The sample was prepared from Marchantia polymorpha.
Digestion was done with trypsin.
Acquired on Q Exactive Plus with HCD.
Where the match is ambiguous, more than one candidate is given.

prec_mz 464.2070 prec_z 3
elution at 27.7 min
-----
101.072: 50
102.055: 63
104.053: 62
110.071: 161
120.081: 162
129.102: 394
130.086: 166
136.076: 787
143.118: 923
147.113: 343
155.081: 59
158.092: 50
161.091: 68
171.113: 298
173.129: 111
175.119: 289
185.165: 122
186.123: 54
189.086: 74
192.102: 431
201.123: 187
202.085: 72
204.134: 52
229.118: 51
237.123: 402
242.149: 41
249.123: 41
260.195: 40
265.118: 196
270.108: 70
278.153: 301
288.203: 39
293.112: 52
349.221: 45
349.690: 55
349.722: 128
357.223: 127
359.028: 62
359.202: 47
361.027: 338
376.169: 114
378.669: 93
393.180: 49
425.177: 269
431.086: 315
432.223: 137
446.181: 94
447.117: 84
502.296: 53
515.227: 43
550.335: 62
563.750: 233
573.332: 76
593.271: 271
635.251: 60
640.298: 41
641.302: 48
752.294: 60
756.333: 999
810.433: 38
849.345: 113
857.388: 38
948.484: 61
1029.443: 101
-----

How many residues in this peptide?
Number of residues: 13.

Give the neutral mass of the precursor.
1389.599 Da, found by subtracting 1.00728 from the m/z and multiplying the difference by 3.

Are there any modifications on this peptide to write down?
No modifications to list.

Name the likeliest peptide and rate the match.
* YTPGDNGGHVDMK, probability 0.99

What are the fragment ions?
ion	m/z
M immonium	104.053
H immonium	110.071
y1-H2O	129.102
y1-NH3	130.086
Y immonium	136.076
y1	147.113
a2	237.123
b2	265.118
PGD internal	270.108
y2	278.153
y11^3	376.169
y3	393.180
y10^2	515.227
y11^2	563.750
y8	857.388
y10	1029.443